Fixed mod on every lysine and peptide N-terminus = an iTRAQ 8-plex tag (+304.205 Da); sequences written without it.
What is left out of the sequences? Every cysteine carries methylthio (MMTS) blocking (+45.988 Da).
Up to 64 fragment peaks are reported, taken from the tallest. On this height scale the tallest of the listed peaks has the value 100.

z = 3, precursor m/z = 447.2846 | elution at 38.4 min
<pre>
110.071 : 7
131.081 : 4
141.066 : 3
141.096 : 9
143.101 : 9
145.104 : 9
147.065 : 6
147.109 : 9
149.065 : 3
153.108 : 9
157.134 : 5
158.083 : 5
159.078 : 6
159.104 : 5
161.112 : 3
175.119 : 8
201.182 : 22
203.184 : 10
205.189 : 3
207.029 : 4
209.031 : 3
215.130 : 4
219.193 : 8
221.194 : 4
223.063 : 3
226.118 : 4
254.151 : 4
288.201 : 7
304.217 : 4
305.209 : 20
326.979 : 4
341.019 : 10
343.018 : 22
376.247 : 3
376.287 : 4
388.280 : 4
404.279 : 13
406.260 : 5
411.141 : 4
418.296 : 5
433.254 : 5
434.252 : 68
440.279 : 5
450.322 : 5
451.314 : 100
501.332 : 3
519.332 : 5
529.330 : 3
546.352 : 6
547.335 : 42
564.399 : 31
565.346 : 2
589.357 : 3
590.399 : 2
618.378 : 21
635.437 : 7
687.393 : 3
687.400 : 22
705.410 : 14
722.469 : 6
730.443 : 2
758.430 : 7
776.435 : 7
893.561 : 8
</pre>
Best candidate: ELASALK
Probability correct: 98%
Modifications: only the fixed ones
Chemical formula: C46[13C]14H106N14[15N]2O17
Theoretical neutral mass: 1338.8332 Da
Cleavages seen: 6 of 6
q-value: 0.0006
Measured neutral mass: 1338.832 Da
Peak labels: 305.21 cleaved tag | 406.26 a_1 | 434.25 b_1 | 451.31 y_1 | 519.33 a_2 | 529.33 b_2-H2O | 547.34 b_2 | 564.40 y_2 | 618.38 b_3 | 635.44 y_3 | 687.40 b_4-H2O | 705.41 b_4 | 722.47 y_4 | 758.43 b_5-H2O | 776.44 b_5

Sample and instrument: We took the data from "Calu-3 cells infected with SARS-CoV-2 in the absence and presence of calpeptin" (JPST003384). Sample organism: Homo sapiens. The digesting enzyme was trypsin. The spectra were recorded on TripleTOF 5600.